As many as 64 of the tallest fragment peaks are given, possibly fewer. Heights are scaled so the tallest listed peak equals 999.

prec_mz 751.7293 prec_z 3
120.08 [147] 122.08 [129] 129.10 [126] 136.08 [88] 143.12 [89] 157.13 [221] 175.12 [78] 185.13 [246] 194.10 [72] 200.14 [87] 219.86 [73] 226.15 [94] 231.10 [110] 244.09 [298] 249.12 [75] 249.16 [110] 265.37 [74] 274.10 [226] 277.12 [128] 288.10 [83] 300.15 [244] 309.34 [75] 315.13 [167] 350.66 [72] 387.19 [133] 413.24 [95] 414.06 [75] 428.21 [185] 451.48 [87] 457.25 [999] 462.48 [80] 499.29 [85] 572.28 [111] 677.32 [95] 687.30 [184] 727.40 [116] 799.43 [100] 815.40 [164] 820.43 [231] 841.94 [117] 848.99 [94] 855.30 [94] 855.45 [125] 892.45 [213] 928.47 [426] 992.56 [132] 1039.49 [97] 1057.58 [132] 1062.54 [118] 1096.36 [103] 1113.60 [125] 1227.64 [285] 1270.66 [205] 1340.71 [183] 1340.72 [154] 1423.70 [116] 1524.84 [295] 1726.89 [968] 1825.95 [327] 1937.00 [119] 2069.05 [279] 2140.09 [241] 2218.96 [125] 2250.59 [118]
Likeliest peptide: IADQVSDAILDAILKDDPNAR (very strong, 99%)
Molecular formula: C96H161N27O35
Calculated monoisotopic mass: 2252.1648 Da
Precursor mass error: +0.5 ppm
Share of listed intensity explained: 58%
Bond coverage: 15 of 20
Residues whose order the peaks leave open: D11-L14, P18-A20
Matched peaks:
a2 157.13
y1 175.12
b2 185.13
internal DQ 244.09
internal SDA 274.10
b3 300.15
internal ADQ 315.13
internal SDAI 387.19
internal DAIL 413.24
b4 428.21
y4 457.25
y5 572.28
y6 687.30
y13++ 727.40
y7 815.40
y15++ 820.43
y11 1227.64
y12 1340.71
y14 1524.84
y16 1726.89
y17 1825.95
y18-NH3 1937.00
y19 2069.05
y20 2140.09

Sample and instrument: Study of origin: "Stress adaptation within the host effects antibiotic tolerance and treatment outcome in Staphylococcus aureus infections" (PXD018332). Species sampled: Staphylococcus aureus. The digesting enzyme was trypsin. Mass spectrometer used: Q Exactive.